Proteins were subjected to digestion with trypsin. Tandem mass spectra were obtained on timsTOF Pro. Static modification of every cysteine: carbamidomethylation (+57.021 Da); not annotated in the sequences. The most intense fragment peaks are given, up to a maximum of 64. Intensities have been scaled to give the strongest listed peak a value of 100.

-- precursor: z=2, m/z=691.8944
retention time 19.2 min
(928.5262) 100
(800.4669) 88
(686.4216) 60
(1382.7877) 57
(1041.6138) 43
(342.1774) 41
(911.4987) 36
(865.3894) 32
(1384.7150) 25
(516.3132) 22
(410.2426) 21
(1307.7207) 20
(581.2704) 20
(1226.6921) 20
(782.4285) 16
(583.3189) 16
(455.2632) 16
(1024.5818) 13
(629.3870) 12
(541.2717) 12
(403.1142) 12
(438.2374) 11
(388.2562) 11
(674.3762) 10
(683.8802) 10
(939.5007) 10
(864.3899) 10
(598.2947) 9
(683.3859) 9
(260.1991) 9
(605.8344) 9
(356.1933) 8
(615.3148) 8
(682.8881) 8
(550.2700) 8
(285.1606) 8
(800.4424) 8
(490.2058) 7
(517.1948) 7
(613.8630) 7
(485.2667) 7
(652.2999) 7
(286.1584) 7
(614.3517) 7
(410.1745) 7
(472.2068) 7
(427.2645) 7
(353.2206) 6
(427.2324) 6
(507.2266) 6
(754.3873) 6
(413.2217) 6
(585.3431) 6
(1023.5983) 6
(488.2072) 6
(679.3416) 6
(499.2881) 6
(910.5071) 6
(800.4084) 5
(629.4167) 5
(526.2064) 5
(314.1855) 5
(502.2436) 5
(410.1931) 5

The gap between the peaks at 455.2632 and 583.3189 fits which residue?
Difference 128.0557, in line with glutamine (Q) (residue mass 128.0586).

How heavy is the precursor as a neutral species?
Taking the proton mass 1.00728 off the m/z and then multiplying by 2 gives 1381.774 Da.

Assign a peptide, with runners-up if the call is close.
GIGQVQNGLQGAIK
Probability correct: 0.99

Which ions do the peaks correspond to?
y2 (260.1991); int(VQN) (342.1774); b4 (356.1933); y4 (388.2562); a5 (427.2645); b5-NH3 (438.2374); b5 (455.2632); y5-NH3 (499.2881); y5 (516.3132); b6 (583.3189); precursor-H2O 2+ (682.8881); precursor-NH3 2+ (683.3859); y7 (686.4216); b8 (754.3873); y8 (800.4669); y9-NH3 (911.4987); y9 (928.5262); precursor (1382.7877)